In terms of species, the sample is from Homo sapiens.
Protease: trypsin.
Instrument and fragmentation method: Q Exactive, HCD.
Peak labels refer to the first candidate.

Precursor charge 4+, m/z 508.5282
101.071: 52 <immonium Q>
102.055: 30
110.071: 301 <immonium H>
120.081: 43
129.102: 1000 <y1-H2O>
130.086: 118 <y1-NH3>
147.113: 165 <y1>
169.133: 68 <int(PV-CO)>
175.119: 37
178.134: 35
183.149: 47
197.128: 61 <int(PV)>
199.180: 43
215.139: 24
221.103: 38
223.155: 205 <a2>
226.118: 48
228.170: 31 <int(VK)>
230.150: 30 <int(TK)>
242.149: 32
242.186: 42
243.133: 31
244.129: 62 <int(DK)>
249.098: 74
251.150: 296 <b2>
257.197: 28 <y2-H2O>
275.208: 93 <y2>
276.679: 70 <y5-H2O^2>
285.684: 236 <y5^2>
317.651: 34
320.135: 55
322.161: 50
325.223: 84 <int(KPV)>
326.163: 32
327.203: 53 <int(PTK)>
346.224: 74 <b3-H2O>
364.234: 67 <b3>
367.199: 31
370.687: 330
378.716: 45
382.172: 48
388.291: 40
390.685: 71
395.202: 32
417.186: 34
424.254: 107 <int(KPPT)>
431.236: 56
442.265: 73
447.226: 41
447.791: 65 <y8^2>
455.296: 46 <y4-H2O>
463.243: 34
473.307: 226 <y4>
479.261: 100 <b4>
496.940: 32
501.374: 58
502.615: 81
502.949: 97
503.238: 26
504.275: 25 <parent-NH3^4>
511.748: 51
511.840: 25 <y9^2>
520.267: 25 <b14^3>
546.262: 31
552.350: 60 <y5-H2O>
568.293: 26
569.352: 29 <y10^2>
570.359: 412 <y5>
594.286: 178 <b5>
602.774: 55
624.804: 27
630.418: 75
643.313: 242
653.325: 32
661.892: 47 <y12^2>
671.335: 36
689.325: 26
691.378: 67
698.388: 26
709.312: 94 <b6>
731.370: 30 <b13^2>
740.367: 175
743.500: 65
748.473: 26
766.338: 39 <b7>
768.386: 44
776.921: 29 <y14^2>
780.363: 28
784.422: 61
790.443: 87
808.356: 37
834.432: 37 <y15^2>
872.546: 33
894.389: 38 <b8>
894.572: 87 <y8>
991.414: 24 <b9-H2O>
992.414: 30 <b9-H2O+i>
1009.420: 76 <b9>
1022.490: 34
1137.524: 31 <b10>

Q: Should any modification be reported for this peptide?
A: The answer is yes: deamidation on N6.

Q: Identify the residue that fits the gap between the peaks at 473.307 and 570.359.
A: The observed gap, 97.052, agrees with the residue mass of proline (P), 97.053.

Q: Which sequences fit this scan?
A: HLLDDN[Deamidated]GQDKPVKPPTKK, 0.99